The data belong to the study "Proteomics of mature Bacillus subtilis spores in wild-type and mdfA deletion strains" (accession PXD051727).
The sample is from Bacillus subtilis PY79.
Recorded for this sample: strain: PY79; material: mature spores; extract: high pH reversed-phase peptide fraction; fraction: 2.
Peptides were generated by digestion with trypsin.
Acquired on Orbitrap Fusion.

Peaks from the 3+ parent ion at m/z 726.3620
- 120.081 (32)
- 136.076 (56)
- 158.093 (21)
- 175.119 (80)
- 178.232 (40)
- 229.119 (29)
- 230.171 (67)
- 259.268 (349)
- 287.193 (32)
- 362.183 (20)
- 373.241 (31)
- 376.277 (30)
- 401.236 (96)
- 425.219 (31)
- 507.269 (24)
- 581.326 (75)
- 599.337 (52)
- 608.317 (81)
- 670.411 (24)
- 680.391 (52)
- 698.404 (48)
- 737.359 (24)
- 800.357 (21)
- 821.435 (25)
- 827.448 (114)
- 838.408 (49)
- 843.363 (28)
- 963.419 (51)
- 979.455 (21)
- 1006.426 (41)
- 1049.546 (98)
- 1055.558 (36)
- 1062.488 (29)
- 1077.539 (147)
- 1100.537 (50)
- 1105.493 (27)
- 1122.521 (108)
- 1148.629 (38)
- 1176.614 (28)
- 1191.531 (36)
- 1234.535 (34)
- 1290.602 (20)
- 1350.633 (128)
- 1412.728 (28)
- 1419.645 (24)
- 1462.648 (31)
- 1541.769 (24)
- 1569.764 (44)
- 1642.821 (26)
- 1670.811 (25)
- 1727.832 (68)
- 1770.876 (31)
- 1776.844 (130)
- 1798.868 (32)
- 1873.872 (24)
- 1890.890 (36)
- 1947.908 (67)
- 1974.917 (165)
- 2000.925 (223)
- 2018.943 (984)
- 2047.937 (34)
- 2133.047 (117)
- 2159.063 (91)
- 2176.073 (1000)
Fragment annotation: 175.119 (y1); 507.269 (y5); 608.317 (y6); 737.359 (y7); 838.408 (y8); 1100.537 (y10); 1350.633 (y12); 1776.844 (y16); 1890.890 (y17); 287.193 (b1); 401.236 (b2); 599.337 (b4); 698.404 (b5); 827.448 (b6); 1077.539 (b8); 1176.614 (b9); 1569.764 (b12); 1670.811 (b13); 1727.832 (b14); 1798.868 (b15); 158.093 (y1-17); 362.183 (y3-17); 1234.535 (y11-17); 1462.648 (y13-17); 1873.872 (y17-17); 581.326 (b4-18); 680.391 (b5-18); 373.241 (a2); 670.411 (a5); 1049.546 (a8); 1541.769 (a12); 1642.821 (a13); 1770.876 (a15); 120.081 (imm. F); 136.076 (imm. Y); 230.171 (intact tag)
Top candidate: (tmt)-GNPTVEVEVYTETGAFGR and a sodium ion in place of a proton (+21.982 Da), position not fixed by the fragments
Confidence: high
From protein: Enolase (eno, P37869)
Position in protein: 17-34